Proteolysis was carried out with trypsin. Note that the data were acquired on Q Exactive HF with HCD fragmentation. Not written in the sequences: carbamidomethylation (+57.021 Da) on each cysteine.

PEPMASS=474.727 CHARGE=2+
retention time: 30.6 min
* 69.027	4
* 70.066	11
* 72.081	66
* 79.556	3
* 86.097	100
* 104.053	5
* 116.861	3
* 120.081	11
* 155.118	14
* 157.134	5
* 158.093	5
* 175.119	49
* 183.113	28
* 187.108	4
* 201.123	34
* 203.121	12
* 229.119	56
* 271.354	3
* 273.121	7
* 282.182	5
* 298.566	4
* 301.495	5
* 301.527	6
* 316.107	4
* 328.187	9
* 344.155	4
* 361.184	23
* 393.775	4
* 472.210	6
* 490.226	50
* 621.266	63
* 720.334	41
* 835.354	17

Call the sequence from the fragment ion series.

Neutral precursor mass: 947.439 Da, from m/z 474.727 at charge 2+.

y series, reading in from the C-terminus, initial value water plus a proton (19.018):
y1 175.119: +156.101 = R
y? 361.184: +186.065 = a gap that fits W, or A + D, or E + G (order open)
y? 490.226: +129.042 = E
y? 621.266: +131.040 = M
y? 720.334: +99.068 = V
y? 835.354: +115.020 = D
MH+ minus the last y ion: 113.09 = L/I

Here is the b series, read from the N-terminus and starting from a proton (1.007):
b2 229.119: +228.112 = a gap that fits D + L/I, or E + V, or M + P (order open)
b3 328.187: +99.068 = V

Together the steps give LDVME(186.065 Da)R, with each open stretch written as its mass. L is written for L/I.

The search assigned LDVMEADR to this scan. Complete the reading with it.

AD weighs 186.064, for the gap of 186.065.
Whole peptide: calculated 947.438 Da, measured 947.439.

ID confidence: 99%
Peak identities:
72.08 → imm. V
86.10 → imm. L/I
104.05 → imm. M
158.09 → y1-NH3
175.12 → y1
201.12 → a2
229.12 → b2
273.12 → y2-NH3
328.19 → b3
344.16 → y3-NH3
361.18 → y3
472.21 → y4-H2O
490.23 → y4
621.27 → y5
720.33 → y6
835.35 → y7